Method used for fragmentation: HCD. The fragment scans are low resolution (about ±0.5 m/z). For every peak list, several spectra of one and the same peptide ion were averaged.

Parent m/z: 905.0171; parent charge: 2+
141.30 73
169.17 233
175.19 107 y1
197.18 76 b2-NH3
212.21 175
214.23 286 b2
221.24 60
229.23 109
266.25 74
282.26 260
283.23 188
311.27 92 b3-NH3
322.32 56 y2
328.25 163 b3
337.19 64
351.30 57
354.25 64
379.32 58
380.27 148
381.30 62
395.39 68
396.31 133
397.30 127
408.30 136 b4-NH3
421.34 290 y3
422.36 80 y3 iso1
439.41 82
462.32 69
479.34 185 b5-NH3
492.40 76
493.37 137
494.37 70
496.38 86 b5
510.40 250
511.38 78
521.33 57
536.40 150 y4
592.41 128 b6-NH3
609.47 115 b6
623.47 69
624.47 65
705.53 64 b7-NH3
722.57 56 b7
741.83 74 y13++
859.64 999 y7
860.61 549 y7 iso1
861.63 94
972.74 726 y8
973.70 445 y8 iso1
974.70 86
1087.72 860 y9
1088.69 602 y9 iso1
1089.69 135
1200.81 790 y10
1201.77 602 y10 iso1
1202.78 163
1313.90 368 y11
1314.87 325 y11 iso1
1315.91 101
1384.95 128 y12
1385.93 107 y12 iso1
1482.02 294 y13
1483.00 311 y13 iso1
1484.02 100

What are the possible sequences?
VNNPALLDLPLIDVFR (0.99)

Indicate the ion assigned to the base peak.
The identity of the m/z 859.64 peak is y7: the last 7 residues (PLIDVFR), charge 1+.

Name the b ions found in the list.
b2, b3, b5, b6 and b7.

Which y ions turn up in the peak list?
y1, y2, y3, y4, y7, y8, y9, y10, y11, y12 and y13.

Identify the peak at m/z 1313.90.
Peak at m/z 1313.90, assigned y11: the last 11 residues (LLDLPLIDVFR), charge 1+.